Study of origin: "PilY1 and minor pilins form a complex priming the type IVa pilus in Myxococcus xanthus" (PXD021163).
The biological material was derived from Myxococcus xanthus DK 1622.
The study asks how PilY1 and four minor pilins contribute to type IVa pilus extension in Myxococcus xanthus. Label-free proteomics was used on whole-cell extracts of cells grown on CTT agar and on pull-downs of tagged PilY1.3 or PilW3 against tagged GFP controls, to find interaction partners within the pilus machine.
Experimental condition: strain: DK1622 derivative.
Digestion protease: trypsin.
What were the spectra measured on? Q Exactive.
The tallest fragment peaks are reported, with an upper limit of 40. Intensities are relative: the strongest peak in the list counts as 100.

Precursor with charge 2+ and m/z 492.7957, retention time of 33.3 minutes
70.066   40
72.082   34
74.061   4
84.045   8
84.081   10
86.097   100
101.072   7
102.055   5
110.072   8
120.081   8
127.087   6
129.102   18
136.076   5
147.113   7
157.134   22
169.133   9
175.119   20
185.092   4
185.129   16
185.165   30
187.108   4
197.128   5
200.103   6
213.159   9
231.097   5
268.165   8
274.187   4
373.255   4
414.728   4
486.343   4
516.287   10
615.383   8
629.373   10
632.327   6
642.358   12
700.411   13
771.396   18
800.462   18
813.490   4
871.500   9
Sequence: LAGQEIVVR
Posterior probability: 50%
Could also be: LAGQELVVR - 50%
Mass alone cannot separate the I and L versions.
Measured neutral mass: 983.577 Da
Peak assignments, assuming the first: immonium L/I at 86.097, immonium V at 72.082, IV-CO internal at 185.165, a2 at 157.134, y1 at 175.119, y7 at 800.462, b2 at 185.129, IV internal at 213.159, y8 at 871.500, immonium E-H2O at 84.045, y5 at 615.383, immonium Q at 101.072, immonium E at 102.055, y3 at 373.255, y4 at 486.343, y2 at 274.187
Probable second peptide in the scan: ATIALAQAAR, charge 2, m/z 493.29; its peaks: y5 at 516.287, y6 at 629.373, y7 at 700.411, y8 at 813.490